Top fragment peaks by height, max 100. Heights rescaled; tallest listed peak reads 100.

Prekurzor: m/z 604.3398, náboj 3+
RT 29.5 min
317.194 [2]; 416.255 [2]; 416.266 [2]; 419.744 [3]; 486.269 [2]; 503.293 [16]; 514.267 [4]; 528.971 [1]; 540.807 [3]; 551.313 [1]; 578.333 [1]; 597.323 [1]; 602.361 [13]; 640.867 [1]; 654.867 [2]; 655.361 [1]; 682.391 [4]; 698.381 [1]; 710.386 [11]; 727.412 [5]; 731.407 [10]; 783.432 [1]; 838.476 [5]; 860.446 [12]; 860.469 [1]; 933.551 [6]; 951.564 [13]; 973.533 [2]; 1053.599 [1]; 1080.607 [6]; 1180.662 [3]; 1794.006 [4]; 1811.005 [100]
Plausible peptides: {"LDREPVKLEEVSVAAR": "99%"}
PTMs: none
Chemical formula: C78H135N23O26
Error: +1.5 ppm
Explained intensity: 91%
Bonds covered: 10 of 15
Source protein: Ribokinase (rbsK, A0A0H3C8D6)
Residues: 191-206
Stretches of unproven order: L1-E4, P5-V6, A15-R16
Fragment ions:
- y3, 317.194
- y4, 416.266
- b7^2+, 419.744
- y5-NH3, 486.269
- y5, 503.293
- b4, 514.267
- b9^2+, 540.807
- y10^2+, 551.313
- y6, 602.361
- y12-NH3^2+, 640.867
- b11^2+, 654.867
- a6, 682.391
- b12^2+, 698.381
- b6, 710.386
- y7, 731.407
- b14^2+, 783.432
- b7, 838.476
- y8, 860.446
- b8-H2O, 933.551
- b8, 951.564
- y9, 973.533
- b9, 1080.607
- precursor, 1811.005

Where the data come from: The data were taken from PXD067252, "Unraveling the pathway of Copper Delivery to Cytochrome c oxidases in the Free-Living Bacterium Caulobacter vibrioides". The sample is from Caulobacter vibrioides NA1000. The study examines how Caulobacter vibrioides delivers copper to its aa3-type and cbb3-type cytochrome c oxidases, including the roles of the FixI ATPase, the PccA chaperone, CtaG and the outer membrane receptor TccA. Label-free proteomics compared whole-cell proteomes of wild type and Cu-trafficking or oxidase mutants, and of cells grown aerobically or microaerobically in PYE medium. The sample: strain: NA1000; material: whole cells. Protein cleavage by trypsin. Instrument = timsTOF Pro.